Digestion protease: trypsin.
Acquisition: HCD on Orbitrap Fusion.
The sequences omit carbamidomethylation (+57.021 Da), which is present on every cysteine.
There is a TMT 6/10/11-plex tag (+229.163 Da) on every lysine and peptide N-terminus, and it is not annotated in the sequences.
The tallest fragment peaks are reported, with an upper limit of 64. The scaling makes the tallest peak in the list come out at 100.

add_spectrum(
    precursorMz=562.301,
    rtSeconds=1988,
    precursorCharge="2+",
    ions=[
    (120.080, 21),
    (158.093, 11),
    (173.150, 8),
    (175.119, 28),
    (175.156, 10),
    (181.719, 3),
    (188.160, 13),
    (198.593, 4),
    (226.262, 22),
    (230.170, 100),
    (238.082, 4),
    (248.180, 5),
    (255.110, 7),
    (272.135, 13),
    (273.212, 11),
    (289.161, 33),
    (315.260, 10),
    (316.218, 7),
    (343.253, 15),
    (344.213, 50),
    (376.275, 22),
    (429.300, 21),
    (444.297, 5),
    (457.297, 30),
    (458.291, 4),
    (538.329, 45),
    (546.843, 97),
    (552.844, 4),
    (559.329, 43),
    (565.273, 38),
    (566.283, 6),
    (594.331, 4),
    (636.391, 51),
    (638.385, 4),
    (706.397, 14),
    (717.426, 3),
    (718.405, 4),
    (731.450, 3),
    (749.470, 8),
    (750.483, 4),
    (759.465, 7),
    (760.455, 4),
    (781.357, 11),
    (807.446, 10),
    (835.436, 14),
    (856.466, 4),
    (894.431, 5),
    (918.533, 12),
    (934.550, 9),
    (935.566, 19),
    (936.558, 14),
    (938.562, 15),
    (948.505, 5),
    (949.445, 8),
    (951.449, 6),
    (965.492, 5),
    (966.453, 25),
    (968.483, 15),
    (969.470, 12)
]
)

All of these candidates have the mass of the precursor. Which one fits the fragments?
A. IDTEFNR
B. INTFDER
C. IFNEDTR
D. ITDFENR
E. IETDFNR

Which one? D, ITDFENR. b and y ions matched in the spectrum: 7 for A, 4 for B, 3 for C, 9 for D and 5 for E.

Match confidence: high
Marked peaks: {"imm(F)": 120.080, "y1-NH3+": 158.093, "y1+": 175.119, "cleaved tag": 230.170, "y2-NH3+": 272.135, "y2+": 289.161, "a1+": 315.260, "b1+": 343.253, "b2+": 444.297, "b3+": 559.329, "y4+": 565.273, "b4+": 706.397, "y6+": 781.357, "a5+": 807.446, "b5+": 835.436}